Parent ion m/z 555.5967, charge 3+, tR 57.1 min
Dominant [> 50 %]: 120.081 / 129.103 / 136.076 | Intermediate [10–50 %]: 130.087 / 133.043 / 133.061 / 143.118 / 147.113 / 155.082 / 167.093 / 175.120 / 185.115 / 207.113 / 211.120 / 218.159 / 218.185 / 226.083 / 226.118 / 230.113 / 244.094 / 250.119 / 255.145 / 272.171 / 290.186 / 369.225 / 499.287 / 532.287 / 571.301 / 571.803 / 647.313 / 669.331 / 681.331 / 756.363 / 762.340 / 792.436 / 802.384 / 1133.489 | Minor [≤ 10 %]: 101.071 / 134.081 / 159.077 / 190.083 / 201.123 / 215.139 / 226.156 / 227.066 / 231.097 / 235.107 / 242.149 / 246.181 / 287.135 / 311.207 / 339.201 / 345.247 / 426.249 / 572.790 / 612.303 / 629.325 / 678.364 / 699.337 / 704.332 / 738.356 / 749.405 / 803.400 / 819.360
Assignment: ARPATD(+57.02)SFDDYPPR [unlikely]
Assigned peaks: 120.081 (imm(F)), 136.076 (imm(Y)), 175.120 (y(1)), 185.115 (y(3)(2+)), 211.120 (b(2)-NH3), 255.145 (y(2)-NH3), 272.171 (y(2)), 369.225 (y(3)), 426.249 (internal RPAT), 532.287 (y(4)), 647.313 (y(5)), 669.331 (b(6)), 738.356 (b(7)-H2O), 756.363 (b(7)), 762.340 (y(6)), 1133.489 (b(10))

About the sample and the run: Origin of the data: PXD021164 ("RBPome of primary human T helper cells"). The biological material was derived from Homo sapiens. Sample details: material: CD4+ T helper cells (TH0 culture); treatment: UV crosslinking; extract: oligo-dT RNA interactome capture eluate, RNase treated. Peptides were produced with trypsin as the protease. Recorded with HCD fragmentation (instrument: Q Exactive HF).